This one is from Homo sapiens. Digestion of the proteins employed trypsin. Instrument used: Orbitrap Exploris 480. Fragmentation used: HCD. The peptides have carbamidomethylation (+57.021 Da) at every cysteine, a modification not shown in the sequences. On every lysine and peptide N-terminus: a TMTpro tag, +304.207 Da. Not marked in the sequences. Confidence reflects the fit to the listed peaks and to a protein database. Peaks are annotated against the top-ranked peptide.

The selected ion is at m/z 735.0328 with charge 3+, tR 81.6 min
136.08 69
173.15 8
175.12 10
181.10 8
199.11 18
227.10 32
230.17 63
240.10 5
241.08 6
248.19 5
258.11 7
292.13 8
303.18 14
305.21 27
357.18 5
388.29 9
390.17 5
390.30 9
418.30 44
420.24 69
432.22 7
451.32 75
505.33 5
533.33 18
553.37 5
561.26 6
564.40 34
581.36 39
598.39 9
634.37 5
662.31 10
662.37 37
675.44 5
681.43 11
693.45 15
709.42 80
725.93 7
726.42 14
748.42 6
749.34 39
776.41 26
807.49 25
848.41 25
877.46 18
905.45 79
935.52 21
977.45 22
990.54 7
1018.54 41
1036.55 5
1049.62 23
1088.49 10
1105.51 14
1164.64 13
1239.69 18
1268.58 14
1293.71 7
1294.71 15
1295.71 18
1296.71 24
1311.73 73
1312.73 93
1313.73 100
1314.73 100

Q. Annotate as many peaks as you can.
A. 136.08 = Y immonium, 175.12 = y1, 303.18 = y2, 305.21 = cleaved tag, 357.18 = int. QEV, 390.17 = int. PEY, 390.30 = a1, 418.30 = b1, 432.22 = y3, 553.37 = a2, 561.26 = y4, 581.36 = b2, 662.31 = y5, 681.43 = a3, 709.42 = b3, 749.34 = y6, 848.41 = y7, 935.52 = b5, 977.45 = y8, 1088.49 = y9-NH3, 1105.51 = y9, 1268.58 = y10

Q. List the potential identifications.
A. LYQPEYQEVSTEEQR
Certainty: 0.99

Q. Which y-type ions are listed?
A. y1, y2, y3, y4, y5, y6, y7, y8, y9 and y10.